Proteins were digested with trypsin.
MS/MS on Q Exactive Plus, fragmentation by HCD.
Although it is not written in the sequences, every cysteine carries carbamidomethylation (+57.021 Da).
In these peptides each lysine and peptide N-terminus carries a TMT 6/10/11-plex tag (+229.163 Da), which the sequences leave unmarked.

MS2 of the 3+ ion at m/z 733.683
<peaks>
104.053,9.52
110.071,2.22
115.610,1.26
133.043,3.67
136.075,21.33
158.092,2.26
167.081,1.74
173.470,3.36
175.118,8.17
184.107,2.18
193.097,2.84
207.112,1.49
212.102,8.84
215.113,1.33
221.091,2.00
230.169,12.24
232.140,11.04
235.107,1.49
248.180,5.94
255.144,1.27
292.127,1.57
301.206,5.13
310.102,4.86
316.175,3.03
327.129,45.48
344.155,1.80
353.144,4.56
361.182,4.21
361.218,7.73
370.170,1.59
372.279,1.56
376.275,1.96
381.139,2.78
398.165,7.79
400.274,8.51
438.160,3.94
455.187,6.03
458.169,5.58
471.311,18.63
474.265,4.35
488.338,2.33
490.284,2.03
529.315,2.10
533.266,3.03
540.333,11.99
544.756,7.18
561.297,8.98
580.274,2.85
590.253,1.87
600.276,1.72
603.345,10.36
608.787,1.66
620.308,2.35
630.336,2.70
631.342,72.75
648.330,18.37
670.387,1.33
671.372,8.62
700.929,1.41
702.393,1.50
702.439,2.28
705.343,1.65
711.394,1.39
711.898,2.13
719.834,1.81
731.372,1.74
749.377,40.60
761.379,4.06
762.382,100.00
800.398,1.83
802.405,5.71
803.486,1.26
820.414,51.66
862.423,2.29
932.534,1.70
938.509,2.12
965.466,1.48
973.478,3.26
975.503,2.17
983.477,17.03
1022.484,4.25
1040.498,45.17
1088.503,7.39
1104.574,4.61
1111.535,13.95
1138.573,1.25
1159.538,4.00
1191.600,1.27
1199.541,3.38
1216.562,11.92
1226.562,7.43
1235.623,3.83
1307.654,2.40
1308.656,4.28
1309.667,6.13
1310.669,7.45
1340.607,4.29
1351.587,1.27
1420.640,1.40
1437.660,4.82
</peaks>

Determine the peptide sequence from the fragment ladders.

The uncharged mass of the precursor at m/z 733.683 (3+) is 2198.027 Da.

In the y series, reading runs from the C-terminus and begins at water plus a proton (19.018):
y1 175.118: +156.100 = R
y2 232.140: +57.022 = G
y3 361.182: +129.042 = E
y4 474.265: +113.083 = L/I
y5 561.297: +87.032 = S
y6 648.330: +87.033 = S
y7 749.377: +101.047 = T
y8 820.414: +71.037 = A
y9 983.477: +163.063 = Y
y10 1040.498: +57.021 = G
y11 1111.535: +71.037 = A
y12 1226.562: +115.027 = D
y13 1340.607: +114.045 = N
y14 1437.660: +97.053 = P
Last y ion to whole peptide (MH+): 761.37 = an unassigned stretch

b ions, from the N-terminus, starting at a proton (1.007):
b1 301.206: +300.199 = A with the terminal +229.16
b2 400.274: +99.068 = V
b3 471.311: +71.037 = A
b4 631.342: +160.031 = C(+57.02)
b5 762.382: +131.040 = M
b7 973.478: +211.096 = possibly N + P
b8 1088.503: +115.025 = D
b9 1159.538: +71.035 = A
b10 1216.562: +57.024 = G

It matches AVACMPNDAGYATSSIEGR, which is 2198.030 Da by calculation. The mass differences alone cannot distinguish L from I.

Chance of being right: 99%
Fragment assignments: {"imm M": 104.053, "imm C(cam)": 133.043, "imm Y": 136.075, "y1-NH3+": 158.092, "y1+": 175.118, "int. PN-CO": 184.107, "int. GY-CO": 193.097, "int. YA-CO": 207.112, "int. PN": 212.102, "y2-NH3+": 215.113, "int. GY": 221.091, "tag ion": 230.169, "y2+": 232.140, "int. YA": 235.107, "int. AGY": 292.127, "b1+": 301.206, "int. PND": 327.129, "y3-NH3+": 344.155, "y3+": 361.182, "a2+": 372.279, "int. PNDA": 398.165, "b2+": 400.274, "int. PNDAG": 455.187, "int. MPND": 458.169, "b3+": 471.311, "y4+": 474.265, "y5+": 561.297, "a4+": 603.345, "b4+": 631.342, "y6+": 648.330, "y7-H2O+": 731.372, "y7+": 749.377, "b5+": 762.382, "y8-H2O+": 802.405, "y8+": 820.414, "y9-H2O+": 965.466, "b7+": 973.478, "y9+": 983.477, "y10-H2O+": 1022.484, "y10+": 1040.498, "b8+": 1088.503, "y11+": 1111.535, "b9+": 1159.538, "b10-NH3+": 1199.541, "b10+": 1216.562, "y12+": 1226.562, "y13+": 1340.607, "y14-NH3+": 1420.640, "y14+": 1437.660}